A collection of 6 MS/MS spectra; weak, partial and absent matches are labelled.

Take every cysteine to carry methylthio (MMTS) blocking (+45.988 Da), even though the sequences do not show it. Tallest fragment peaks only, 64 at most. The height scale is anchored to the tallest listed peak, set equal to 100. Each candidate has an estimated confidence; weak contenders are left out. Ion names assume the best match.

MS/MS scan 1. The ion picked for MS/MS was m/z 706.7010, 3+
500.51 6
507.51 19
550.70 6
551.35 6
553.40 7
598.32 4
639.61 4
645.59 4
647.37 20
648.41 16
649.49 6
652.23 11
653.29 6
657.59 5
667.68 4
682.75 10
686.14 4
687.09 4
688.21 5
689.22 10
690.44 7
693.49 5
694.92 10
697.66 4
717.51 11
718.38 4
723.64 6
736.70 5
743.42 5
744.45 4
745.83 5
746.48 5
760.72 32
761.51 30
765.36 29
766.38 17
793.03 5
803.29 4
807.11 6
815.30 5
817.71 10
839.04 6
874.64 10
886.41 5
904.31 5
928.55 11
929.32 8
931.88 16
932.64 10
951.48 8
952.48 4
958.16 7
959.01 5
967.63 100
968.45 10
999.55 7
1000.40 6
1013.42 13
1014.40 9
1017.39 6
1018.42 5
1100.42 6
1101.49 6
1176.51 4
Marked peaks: y9(2+) 507.51; y17(2+) 931.88; y9 1013.42; b18(2+) 928.55; y9 isotope 1014.40; b10 1017.39; b9-18 886.41; b9 904.31; y6 746.48; b8 803.29
First choice: ALAGCDLLTISPGLLEELDK at M+1
Reliability: 90%
Alternative assignments: none
Chemical formula: C92H157N21O31S2; Share of listed intensity explained: 15%; Protein match: Transaldolase (BEMITA_LOCUS5308, A0A7S5HG88)

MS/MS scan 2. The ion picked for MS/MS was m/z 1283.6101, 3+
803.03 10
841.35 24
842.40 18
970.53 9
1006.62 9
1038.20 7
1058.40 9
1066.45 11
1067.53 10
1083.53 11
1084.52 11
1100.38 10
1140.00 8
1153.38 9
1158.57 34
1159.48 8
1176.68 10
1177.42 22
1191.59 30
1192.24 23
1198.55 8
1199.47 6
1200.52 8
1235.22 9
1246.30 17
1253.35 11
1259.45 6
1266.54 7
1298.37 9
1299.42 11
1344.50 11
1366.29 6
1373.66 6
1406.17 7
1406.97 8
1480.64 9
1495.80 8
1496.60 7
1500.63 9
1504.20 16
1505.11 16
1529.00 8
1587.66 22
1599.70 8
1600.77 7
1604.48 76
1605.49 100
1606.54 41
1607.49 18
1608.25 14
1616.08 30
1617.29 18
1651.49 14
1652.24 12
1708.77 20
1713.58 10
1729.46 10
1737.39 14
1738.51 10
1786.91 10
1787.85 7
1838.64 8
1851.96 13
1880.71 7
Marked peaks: y14 1604.48; y10 1158.57; y28(2+) 1616.08; y7 841.35; y27(2+) or y14-17 1587.66; y30(2+) or b30(2+) 1708.77; b27(2+) 1505.11; y31(2+) 1737.39; b33(2+) 1851.96; y29(2+) 1652.24; b22(2+) 1253.35; y12 1344.50; y32(2+) 1786.91; y14(2+) 803.03; y20(2+) 1176.68; y8 970.53; y22(2+) 1298.37; b14-17 1480.64; b27-18(2+) 1495.80; b17 1838.64; y10 isotope 1159.48; b10 1038.20; y24(2+) 1406.17
First choice: LYVGNAGTN[Deamidated]FTDKDLVEMFKPYGETSEPFYSAEK
Reliability: 50%
Alternative assignments: LYVGNAGTNFTDKDLVEMFKPYGETSEPFYSAEK at M+1 [15%]; LYVGN[Deamidated]AGTNFTDKDLVEMFKPYGETSEPFYSAEK [15%]
Protein match: RRM domain-containing protein (BEMITA_LOCUS9693, A0A9P0AGH0)

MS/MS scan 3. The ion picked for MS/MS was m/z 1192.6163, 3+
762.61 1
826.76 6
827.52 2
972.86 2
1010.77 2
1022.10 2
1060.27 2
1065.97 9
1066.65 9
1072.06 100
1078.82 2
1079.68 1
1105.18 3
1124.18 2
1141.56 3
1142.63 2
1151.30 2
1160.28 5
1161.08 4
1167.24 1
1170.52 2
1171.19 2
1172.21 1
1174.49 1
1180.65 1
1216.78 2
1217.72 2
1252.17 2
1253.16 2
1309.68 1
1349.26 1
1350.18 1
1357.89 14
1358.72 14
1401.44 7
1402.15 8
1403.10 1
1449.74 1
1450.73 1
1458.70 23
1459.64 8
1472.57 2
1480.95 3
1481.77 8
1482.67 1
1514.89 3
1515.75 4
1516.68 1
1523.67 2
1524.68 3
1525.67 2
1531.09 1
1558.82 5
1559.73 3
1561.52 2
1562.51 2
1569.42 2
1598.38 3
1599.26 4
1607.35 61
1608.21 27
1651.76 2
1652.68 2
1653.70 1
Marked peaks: y27(3+) 1072.06; y27(2+) 1607.35; y24(2+) 1458.70; y22(2+) 1357.89; y13(2+) 826.76; y26(2+) 1558.82; y18(2+) 1160.28; y27-18(2+) 1598.38; y9 1141.56; y28(3+) 1105.18; y17(2+) 1078.82; y29(3+) 1124.18; y19(2+) 1216.78; y12 1523.67
First choice: FGGVPSINSPN[Deamidated]AIYNFQDKPWVFSHLLQIQR at M+2
Reliability: 45%
Alternative assignments: FGGVPSIN[Deamidated]SPNAIYNFQDKPWVFSHLLQIQR at M+2 [30%]; FGGVPSINSPNAIYNFQDKPWVFSHLLQ[Deamidated]IQR at M+2 [5%]; FGGVPSINSPNAIYNFQDKPWVFSHLLQIQ[Deamidated]R at M+2 [5%]
Protein match: Synapsin (BEMITA_LOCUS175, A0AAI8Y650)

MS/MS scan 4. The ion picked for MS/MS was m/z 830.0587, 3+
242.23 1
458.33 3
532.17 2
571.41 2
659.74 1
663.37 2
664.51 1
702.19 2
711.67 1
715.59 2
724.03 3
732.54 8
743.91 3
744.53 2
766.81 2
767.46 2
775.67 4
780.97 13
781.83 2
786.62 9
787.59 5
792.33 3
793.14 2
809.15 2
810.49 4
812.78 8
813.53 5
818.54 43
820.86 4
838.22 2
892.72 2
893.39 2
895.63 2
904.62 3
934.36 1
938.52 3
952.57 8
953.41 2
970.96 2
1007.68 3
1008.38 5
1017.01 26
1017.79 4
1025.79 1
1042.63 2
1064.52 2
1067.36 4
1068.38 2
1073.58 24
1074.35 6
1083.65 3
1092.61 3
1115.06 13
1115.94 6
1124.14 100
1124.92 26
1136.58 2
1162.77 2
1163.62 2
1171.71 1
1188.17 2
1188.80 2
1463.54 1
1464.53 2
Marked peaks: none
First choice: no peptide assigned

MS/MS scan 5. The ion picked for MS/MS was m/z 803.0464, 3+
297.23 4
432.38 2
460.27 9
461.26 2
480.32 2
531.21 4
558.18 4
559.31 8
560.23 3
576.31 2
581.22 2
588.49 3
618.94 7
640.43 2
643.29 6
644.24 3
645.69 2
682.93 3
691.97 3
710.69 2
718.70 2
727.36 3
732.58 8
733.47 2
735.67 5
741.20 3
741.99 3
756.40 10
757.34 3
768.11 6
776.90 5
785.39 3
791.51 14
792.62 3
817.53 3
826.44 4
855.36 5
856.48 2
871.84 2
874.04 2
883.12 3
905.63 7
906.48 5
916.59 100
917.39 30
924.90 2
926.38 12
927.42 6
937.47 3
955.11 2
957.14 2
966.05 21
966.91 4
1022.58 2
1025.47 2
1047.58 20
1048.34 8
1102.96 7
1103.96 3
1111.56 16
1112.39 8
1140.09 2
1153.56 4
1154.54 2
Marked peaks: y16(2+) 916.59; y17(2+) 966.05; y18(2+) 1047.58; y19(2+) 1111.56; y8 926.38; y6 756.40; b4-17 460.27; y5 643.29; y8 isotope 927.42; y7 855.36; y10 1153.56; y6 isotope 757.34; y5 isotope 644.24; b4-17 isotope 461.26; y7 isotope 856.48; y20(2+) 1140.09; y9 1025.47; b5 576.31; y4 480.32; y10 isotope 1154.54
First choice: QGQYVPMAIEDQVAVIYCGVR plus a sodium ion in place of a proton (+21.982 Da), site not determined
Reliability: 90%
Alternative assignments: none
Protein match: ATP synthase subunit alpha (BEMITA_LOCUS592, A0A9N9ZZH8)

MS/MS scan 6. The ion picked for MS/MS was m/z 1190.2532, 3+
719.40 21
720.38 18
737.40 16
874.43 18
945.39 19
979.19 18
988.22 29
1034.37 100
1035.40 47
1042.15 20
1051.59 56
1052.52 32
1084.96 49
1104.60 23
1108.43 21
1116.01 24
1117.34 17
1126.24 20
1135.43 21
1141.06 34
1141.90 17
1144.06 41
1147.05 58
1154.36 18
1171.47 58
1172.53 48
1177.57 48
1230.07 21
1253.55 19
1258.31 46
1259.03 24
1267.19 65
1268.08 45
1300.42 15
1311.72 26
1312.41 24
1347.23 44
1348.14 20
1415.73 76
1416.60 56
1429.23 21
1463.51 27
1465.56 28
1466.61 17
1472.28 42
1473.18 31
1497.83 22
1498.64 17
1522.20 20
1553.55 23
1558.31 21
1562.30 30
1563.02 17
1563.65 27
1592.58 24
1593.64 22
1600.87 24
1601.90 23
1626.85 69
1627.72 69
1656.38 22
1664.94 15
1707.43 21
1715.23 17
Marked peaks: y9 1034.37; y24(2+) 1415.73; b28(2+) 1626.85; b22(2+) 1267.19; y10 1171.47; y18(2+) 1051.59; b28(3+) 1084.96; y10 isotope 1172.53; y9 isotope 1035.40; y23(2+) 1347.23; y25(2+) 1472.28; y30(3+) 1144.06; b30(3+) 1141.06; b27(2+) 1562.30; b18(2+) 988.22; b13 1465.56; y12 1463.51; y22(2+) 1311.72; y19(2+) 1116.01; y28(2+) 1600.87; y13 1592.58; y13 isotope 1593.64; b26(2+) 1497.83; y14 1707.43; y21(2+) 1230.07; b25(2+) 1429.23; b10 1108.43; y26(2+) 1522.20; b9 945.39; b8 874.43; y10-17 1154.36; y30(2+) 1715.23; b13 isotope 1466.61; b29(3+) 1117.34; b7 737.40; y29(2+) 1664.94; y11 1300.42
First choice: HTQSAVLHAYTQKPVVVDEYEHPQVHEEPAK at M+2
Reliability: 99%
Alternative assignments: none
Chemical formula: C159H240N44O50; Share of listed intensity explained: 62%; Protein match: Cuticular protein (BEMITA_LOCUS8141, A0A9P0F2L7)

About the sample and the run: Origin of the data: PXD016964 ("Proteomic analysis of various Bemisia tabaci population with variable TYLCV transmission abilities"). The sample derives from Bemisia tabaci. Conditions of this sample: material: whole adult insects; medium: cotton seedlings. The protease used was trypsin. Source instrument: LTQ Orbitrap Velos. The fragment scans are low resolution (about ±0.5 m/z).